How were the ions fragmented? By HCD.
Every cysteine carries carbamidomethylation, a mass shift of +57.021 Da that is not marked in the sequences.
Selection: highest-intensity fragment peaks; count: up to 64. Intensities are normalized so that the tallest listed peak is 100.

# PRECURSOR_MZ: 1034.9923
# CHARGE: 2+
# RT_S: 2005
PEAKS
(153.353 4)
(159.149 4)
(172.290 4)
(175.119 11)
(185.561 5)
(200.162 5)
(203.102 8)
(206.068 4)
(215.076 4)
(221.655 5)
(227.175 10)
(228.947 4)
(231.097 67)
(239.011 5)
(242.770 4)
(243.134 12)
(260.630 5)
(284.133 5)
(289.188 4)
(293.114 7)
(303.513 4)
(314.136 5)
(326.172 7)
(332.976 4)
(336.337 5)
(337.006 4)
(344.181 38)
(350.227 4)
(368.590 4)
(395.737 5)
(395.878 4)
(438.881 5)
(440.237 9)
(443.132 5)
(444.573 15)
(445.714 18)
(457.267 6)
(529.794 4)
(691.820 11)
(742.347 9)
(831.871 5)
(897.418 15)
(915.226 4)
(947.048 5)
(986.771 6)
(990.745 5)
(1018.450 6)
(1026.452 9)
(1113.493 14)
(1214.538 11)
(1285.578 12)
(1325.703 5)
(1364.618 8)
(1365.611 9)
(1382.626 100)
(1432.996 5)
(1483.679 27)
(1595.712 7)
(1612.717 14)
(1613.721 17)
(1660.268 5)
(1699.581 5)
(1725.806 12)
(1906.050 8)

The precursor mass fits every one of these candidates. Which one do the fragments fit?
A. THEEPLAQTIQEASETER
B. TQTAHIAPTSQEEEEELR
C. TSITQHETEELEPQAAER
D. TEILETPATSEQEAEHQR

Best fit: D
The matched b and y ions number 1 for A, 1 for B, 1 for C and 16 for D.

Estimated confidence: firm
Fragment matches: 1382.626 [y(12)], 231.097 [b(2)], 344.181 [b(3)], 1483.679 [y(13)], 1613.721 [y(14) iso1], 897.418 [y(7)], 1612.717 [y(14)], 1113.493 [y(9)], 243.134 [int. EI], 1285.578 [y(11)], 1725.806 [y(15)], 1214.538 [y(10)], 175.119 [y(1)], 691.820 [y(12) 2+], 227.175 [int. IL], 1365.611 [y(12)-NH3], 440.237 [y(3)], 742.347 [y(13) 2+], 1026.452 [y(8)], 1364.618 [y(12)-H2O], 203.102 [a(2)], 1595.712 [y(14)-NH3], 326.172 [b(3)-H2O], 457.267 [b(4)]